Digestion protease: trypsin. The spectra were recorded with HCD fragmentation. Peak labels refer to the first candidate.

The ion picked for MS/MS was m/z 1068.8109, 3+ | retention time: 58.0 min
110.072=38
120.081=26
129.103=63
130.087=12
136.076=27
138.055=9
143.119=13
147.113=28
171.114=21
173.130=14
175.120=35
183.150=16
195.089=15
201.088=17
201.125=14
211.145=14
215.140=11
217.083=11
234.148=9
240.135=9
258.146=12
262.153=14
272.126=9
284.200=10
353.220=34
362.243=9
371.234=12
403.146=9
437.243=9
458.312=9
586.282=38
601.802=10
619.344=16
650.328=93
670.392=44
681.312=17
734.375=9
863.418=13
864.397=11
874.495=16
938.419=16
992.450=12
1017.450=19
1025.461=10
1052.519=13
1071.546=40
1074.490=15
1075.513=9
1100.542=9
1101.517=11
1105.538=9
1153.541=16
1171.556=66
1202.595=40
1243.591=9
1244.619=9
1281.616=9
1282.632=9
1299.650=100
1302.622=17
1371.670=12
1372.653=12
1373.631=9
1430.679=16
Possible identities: unidentified